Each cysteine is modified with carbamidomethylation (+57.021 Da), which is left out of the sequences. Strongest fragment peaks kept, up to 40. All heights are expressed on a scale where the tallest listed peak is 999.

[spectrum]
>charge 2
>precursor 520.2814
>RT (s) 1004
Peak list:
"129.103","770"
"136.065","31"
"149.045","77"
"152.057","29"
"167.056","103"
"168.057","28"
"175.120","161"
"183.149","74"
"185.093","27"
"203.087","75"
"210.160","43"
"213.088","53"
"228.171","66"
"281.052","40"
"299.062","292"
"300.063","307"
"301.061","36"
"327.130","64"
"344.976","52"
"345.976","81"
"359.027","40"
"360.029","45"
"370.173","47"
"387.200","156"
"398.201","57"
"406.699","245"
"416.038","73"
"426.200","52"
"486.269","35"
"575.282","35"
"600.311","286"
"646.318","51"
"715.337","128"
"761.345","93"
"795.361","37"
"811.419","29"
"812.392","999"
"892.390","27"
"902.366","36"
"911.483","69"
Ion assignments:
- y1 +R, 175.120
- y3 +PD, 387.200
- y4 +V, 486.269
- y5 +N, 600.311
- y6 +D, 715.337
- y7 +P, 812.392
- y7^2+, 406.699
- b2 +KV, 228.171
- y3-NH3, 370.173
- y7-NH3, 795.361
- b2-H2O, 210.160
- internal-PD-CO, 185.093
- internal-PD, 213.088
- internal-PDN, 327.130
- internal-VPDN, 426.200
Proposed sequence: KVPDNVPDR
Confidence: secure
Next best: none found
Modified residues: none
Formula: C44H74N14O15
Calculated monoisotopic mass: 1038.5458 Da
Matched intensity: 48%
Backbone bonds with an ion: 6 of 8
From protein: Lysine--tRNA ligase (lysS, Q578R8)
Protein positions: 100-108
Organism: Brucella abortus
Observed mass: 1038.548 Da
Order taken from the database: K1-V2, P7-D8

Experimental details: The sample was prepared from Brucella abortus. Brucella abortus was exposed for 3 h to seven single stresses (serum, nutrient starvation, acid/heat/salt/osmotic, peroxide/nitric oxide, oxygen deficiency, iron limitation, polymyxin B) and a combined multi-stress, then compared with a control grown in tryptic soy broth. Label-free proteomics quantified the proteome changes, with two biological and two technical replicates per condition. Proteins were cut into peptides with trypsin. Which instrument? Q Exactive.